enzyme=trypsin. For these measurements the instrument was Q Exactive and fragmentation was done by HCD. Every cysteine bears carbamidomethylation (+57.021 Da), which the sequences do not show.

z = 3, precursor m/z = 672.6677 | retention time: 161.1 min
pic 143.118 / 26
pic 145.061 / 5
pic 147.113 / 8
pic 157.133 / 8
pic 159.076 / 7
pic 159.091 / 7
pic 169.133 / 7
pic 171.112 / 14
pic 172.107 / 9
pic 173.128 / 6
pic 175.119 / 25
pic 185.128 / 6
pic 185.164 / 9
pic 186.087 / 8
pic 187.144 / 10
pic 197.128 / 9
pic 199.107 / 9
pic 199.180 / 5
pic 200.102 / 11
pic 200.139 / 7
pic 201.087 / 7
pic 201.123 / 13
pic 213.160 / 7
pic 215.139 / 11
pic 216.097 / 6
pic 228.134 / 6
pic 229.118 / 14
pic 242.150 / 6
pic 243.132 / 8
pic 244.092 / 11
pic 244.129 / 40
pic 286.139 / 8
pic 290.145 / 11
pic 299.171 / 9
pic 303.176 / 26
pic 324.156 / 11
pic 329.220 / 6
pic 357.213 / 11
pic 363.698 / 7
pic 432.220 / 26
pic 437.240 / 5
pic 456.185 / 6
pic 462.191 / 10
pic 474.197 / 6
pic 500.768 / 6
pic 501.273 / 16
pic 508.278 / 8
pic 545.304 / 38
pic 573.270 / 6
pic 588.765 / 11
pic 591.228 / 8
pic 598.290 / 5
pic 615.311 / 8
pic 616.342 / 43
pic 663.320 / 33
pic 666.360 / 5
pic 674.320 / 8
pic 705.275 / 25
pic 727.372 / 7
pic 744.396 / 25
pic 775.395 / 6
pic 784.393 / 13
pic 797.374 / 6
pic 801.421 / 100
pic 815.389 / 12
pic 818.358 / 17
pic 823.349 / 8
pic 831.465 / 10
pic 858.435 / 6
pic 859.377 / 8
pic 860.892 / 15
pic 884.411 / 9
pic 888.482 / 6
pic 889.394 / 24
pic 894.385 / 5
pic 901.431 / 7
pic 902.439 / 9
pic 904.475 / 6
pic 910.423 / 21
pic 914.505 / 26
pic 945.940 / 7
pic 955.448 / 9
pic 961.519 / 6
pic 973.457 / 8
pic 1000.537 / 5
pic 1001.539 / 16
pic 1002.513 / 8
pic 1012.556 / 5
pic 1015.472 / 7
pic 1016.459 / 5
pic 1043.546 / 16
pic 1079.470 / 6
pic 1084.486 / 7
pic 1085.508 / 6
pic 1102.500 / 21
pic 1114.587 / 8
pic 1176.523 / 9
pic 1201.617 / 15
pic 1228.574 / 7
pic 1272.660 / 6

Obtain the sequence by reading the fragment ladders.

The uncharged mass of the precursor at m/z 672.6677 (3+) is 2014.981 Da.

y series read C-terminus first; origin at water plus a proton (19.018):
y1 175.119: +156.101 = R
y2 303.176: +128.057 = Q
y3 432.220: +129.044 = E
y4 545.304: +113.084 = L/I
y5 616.342: +71.038 = A
y6 744.396: +128.054 = Q
y7 801.421: +57.025 = G
y8 914.505: +113.084 = L/I
y9 1043.546: +129.041 = E
y10 1114.587: +71.041 = A
y11 1201.617: +87.030 = S
y12 1272.660: +71.043 = A
The whole peptide (MH+) lies 743.33 above the last y ion, matching unidentified residues

Stepping through the b ions from the N-terminus, beginning from a proton (1.007):
b2 145.061: +144.054 = tentatively G + S, order unknown
b3 244.129: +99.068 = V
b4 357.213: +113.084 = L/I
b(n) 815.389: +458.176 = unidentified residues
b(n) 973.457: +158.068 = tentatively A + S, or G + T, order unknown
b(n) 1102.500: +129.043 = E

b 357.213 plus y 1272.660 differs from the neutral mass plus two protons by 387.12 = unidentified residues

These singly charged ions give only part of the sequence: [144.054 Da]VL[387.12 Da]ASAELGQALEQR. L = Leu or Ile.

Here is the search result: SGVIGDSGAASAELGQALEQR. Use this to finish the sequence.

Gap 144.054 -> SG (144.053)
Gap 387.12 -> GDSGA (387.139)
The whole peptide comes to 2014.992 Da, against 2014.981 measured.

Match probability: 99%
Ions assigned:
- 801.421: y7
- 616.342: y5
- 244.129: b3
- 545.304: y4
- 432.220: y3
- 914.505: y8
- 143.118: int. IG-28
- 303.176: y2
- 175.119: y1
- 744.396: y6
- 1102.500: b13
- 1043.546: y9
- 1201.617: y11
- 171.112: int. IG
- 784.393: y7-17
- 815.389: b10
- 357.213: b4
- 215.139: int. EL-28
- 200.102: int. QA
- 884.411: b11-18
- 299.171: int. LGQ
- 172.107: int. QA-28
- 185.164: int. VI-28
- 955.448: b12-18
- 1114.587: y10
- 286.139: int. IGD
- 157.133: int. AL-28
- 973.457: b12
- 243.132: int. EL
- 186.087: int. GQ
- 213.160: int. VI
- 159.076: int. AS
- 727.372: y6-17
- 363.698: y6-18^2
- 201.087: int. AE
- 1084.486: b13-18
- 216.097: int. SGA
- 797.374: b10-18
- 1272.660: y12
- 185.128: int. AL
- 329.220: a4
- 145.061: b2
Probable second peptide in the scan: ENFTVTPPEIALNEGDDR, 3+, precursor 672.99. Ions: b2 244.092, y2 290.145, y4 462.191, y6 705.275, y7 818.358, y8 889.394, b9 1015.472, y11 1228.574